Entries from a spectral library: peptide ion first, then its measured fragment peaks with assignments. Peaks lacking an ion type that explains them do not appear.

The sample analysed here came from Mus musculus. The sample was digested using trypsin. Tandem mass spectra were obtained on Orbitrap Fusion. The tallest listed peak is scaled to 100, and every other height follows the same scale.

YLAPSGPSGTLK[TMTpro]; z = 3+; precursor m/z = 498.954
136.076   83% <Imm-Y>
141.102   8% <int(AP-CO)>
155.082   3% <int(GP)>
157.097   8% <int(PS-CO)>
167.081   3% <int(PS-H2O)>
169.097   6% <int(AP)>
185.092   9% <int(PS)>
224.103   15% <int(PSG-H2O)>
242.114   11% <int(PSG)>
249.160   69% <a_2>
277.155   33% <b_2>
299.136   5% <int(GPSG)>
305.215   10% <whole tag>
348.193   7% <b_3>
444.778   4% <y_6-H2O(2+)>
451.321   100% <y_1>
473.287   4% <y_7-H2O(2+)>
564.405   31% <y_2>
565.332   5% <y_9-H2O(2+)>
589.302   4% <b_6>
665.452   5% <y_3>
704.467   7% <y_4-H2O>
791.495   6% <y_5-H2O>
809.508   4% <y_5>
888.548   5% <y_6-H2O>
P(correct): 0.99

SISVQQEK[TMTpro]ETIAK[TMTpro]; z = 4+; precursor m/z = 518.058
159.113   25% <int(SV-CO)>
173.129   100% <a_2>
187.108   10% <int(SV)>
187.145   8% <int(TI-CO)>
201.124   18% <b_2>
215.140   3% <int(TI)>
228.135   4% <int(VQ)>
240.099   14% <int(QE-H2O)>
257.125   8% <int(QQ)>
258.109   3% <int(QE)>
261.683   2% <y_2(2+)>
270.146   21% <b_3-H2O>
288.156   8% <b_3>
305.215   24% <whole tag>
315.167   8% <int(SVQ)>
368.158   3% <int(QQE-H2O)>
369.215   9% <b_4-H2O>
386.168   3% <int(QQE)>
451.322   55% <y_1>
522.359   84% <y_2>
544.344   3% <int(EK[TMTpro]-H2O)>
562.354   14% <int(EK[TMTpro])>
635.443   13% <y_3>
645.391   10% <int(K[TMTpro]ET-H2O)>
663.403   4% <int(K[TMTpro]ET)>
673.387   4% <int(EK[TMTpro]E-H2O)>
690.413   5% <precursor(3+)>
691.399   5% <int(EK[TMTpro]E)>
736.491   8% <y_4>
774.435   7% <b_11(2+)>
801.446   6% <b_12-NH3(2+)>
818.472   3% <int(QQEK[TMTpro])>
819.457   5% <int(QEK[TMTpro]E)>
865.534   3% <y_5>
P(correct): 0.99

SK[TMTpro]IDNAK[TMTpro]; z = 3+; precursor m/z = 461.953
201.124   6% <int(ID-CO)>
229.119   11% <int(ID)>
230.077   10% <int(DN)>
261.683   4% <y_2(2+)>
305.215   75% <whole tag>
434.294   3% <y_1-NH3>
451.321   67% <y_1>
492.347   12% <a_2>
502.332   7% <b_2-H2O>
503.317   12% <b_2-NH3>
520.343   100% <b_2>
522.358   27% <y_2>
619.372   7% <y_3-NH3>
633.425   6% <b_3>
636.401   14% <y_3>
734.403   6% <y_4-NH3>
748.454   11% <b_4>
751.428   8% <y_4>
P(correct): 0.98

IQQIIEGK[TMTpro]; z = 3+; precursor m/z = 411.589
214.156   18% <a_2>
224.140   5% <b_2-H2O>
225.124   16% <b_2-NH3>
226.164   22% <y_1(2+)>
242.151   100% <b_2>
254.675   7% <y_2(2+)>
305.215   60% <whole tag>
342.215   4% <a_3>
352.199   4% <b_3-H2O>
353.183   12% <b_3-NH3>
355.234   5% <int(QII)>
370.210   76% <b_3>
451.322   28% <y_1>
455.299   7% <a_4>
483.294   9% <b_4>
508.343   47% <y_2>
619.376   11% <y_3-H2O>
637.387   14% <y_3>
P(correct): 0.99

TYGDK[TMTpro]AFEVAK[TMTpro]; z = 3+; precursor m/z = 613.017
120.081   39% <Imm-F>
136.076   48% <Imm-Y>
237.124   100% <a_2>
265.119   14% <b_2>
305.215   44% <whole tag>
322.141   4% <b_3>
336.120   8% <int(YGD)>
451.321   43% <y_1>
504.348   12% <y_2-H2O>
522.359   76% <y_2>
605.360   43% <int(GDK[TMTpro])>
619.375   7% <int(DK[TMTpro]A)>
621.428   35% <y_3>
651.415   6% <int(K[TMTpro]AF)>
676.397   21% <int(GDK[TMTpro]A)>
732.463   9% <y_4-H2O>
750.471   22% <y_4>
768.425   4% <int(YGDK[TMTpro])>
841.481   4% <a_5>
869.474   4% <b_5>
897.538   5% <y_5>
P(correct): 0.99